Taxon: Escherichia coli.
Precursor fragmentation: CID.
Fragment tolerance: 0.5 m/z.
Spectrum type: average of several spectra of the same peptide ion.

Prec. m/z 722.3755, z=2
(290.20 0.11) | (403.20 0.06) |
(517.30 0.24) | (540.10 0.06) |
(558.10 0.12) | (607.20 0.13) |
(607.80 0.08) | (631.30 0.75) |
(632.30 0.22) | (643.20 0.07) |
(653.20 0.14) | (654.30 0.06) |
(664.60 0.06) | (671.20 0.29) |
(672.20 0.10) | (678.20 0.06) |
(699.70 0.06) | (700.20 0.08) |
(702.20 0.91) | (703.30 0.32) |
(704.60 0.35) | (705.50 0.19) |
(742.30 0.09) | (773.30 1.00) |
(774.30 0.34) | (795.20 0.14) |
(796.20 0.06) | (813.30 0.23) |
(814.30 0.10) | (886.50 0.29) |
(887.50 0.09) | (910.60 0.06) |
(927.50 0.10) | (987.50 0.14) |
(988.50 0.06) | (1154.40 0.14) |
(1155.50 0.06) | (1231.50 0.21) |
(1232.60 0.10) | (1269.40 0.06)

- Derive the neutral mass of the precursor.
  The calculation (m/z − 1.00728) × 2 returns 1442.736 Da.

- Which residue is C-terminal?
  That is arginine (R).

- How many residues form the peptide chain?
  Length: 13 residues.

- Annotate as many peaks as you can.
  290.20: y2
403.20: y3
517.30: y4
540.10: b5-H2O
558.10: b5
607.20: y11-H2O++
631.30: y5
632.30: y5 isotope
643.20: a6
653.20: b6-H2O
654.30: b6-H2O isotope
671.20: b6
672.20: b6 isotope
702.20: y6
703.30: y6 isotope
742.30: b7
773.30: y7
774.30: y7 isotope
795.20: b8-H2O
796.20: b8-H2O isotope
813.30: b8
814.30: b8 isotope
886.50: y8
887.50: y8 isotope
910.60: b9-NH3
927.50: b9
987.50: y9
988.50: y9 isotope
1154.40: b11
1155.50: b11 isotope
1231.50: y11
1232.60: y11 isotope
1269.40: b12

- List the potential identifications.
  IVDETLAANNLDR [very high]